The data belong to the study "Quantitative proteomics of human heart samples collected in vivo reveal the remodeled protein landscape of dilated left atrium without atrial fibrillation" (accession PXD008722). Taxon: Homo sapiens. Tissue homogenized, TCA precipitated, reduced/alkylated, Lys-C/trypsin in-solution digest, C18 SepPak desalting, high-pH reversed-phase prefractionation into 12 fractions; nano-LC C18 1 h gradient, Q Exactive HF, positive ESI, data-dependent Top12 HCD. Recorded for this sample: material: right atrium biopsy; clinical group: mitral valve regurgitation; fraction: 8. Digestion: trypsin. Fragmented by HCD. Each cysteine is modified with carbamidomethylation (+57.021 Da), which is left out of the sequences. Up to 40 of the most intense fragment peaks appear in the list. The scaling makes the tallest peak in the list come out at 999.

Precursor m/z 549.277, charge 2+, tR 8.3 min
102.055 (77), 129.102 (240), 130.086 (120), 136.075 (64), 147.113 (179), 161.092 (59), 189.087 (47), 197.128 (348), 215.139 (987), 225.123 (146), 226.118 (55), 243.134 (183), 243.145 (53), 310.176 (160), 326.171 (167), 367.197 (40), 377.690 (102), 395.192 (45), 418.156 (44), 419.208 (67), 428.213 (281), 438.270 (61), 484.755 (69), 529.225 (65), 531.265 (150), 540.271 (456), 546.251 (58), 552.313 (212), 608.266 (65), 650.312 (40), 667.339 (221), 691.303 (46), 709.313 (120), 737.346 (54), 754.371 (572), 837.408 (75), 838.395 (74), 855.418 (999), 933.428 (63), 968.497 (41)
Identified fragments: 147.113 = y1; 310.176 = y2; 438.270 = y3; 552.313 = y4; 667.339 = y5; 754.371 = y6; 377.690 = y6++; 855.418 = y7; 428.213 = y7++; 968.497 = y8; 484.755 = y8++; 243.134 = b2; 129.102 = y1-H2O; 130.086 = y1-NH3; 650.312 = y5-NH3; 737.346 = y6-NH3; 837.408 = y7-H2O; 838.395 = y7-NH3; 419.208 = y7-H2O++; 225.123 = b2-H2O; 326.171 = b3-H2O; 933.428 = b8-H2O; 102.055 = a1; 215.139 = a2; 540.271 = parent-H2O++; 161.092 = internal TS-CO; 189.087 = internal TS; 243.145 = internal NK; 418.156 = internal TSDN; 136.075 = imm. Y
Proposed peptide: ELTSDNKYK (confidence 99%)
Mods: none
Calculated mass: 1096.5401 Da
Matched intensity: 86%
Bonds covered: 8 of 8
Neutral mass: 1096.539 Da